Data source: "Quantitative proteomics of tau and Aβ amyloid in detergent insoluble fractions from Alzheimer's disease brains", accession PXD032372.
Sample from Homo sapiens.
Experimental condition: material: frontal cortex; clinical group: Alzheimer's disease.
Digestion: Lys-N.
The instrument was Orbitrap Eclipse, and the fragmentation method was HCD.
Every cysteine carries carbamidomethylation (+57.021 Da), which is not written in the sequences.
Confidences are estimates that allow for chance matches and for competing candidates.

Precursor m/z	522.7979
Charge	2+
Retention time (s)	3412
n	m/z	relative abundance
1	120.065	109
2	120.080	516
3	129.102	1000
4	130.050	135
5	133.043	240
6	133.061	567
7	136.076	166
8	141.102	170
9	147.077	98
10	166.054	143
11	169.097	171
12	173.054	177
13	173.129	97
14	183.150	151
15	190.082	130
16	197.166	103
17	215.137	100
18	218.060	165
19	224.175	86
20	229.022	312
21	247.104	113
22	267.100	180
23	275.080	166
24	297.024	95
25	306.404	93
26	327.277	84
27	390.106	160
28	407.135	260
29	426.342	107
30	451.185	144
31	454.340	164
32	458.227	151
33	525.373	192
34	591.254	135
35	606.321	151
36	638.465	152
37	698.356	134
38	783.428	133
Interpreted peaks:
y1 +N	133.06
y2 +G	190.08
y3 +G	247.10
y4 +C	407.14
y6 +AL	591.25
b4	454.34
b5 +A	525.37
b6 +L	638.47
y2-NH3	173.05
y4-NH3	390.11
b2-H2O	224.18
a3	327.28
a4	426.34
int CGG	275.08
immonium C(cam)	133.04
Sequence: KILVALCGGN
Chance of being right: 0.99
Error: +1.4 ppm; Backbone bonds with an ion: 6 of 9; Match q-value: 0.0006; Protein: Annexin A1 (ANXA1, P04083); Position in protein: 337-346; Organism: Homo sapiens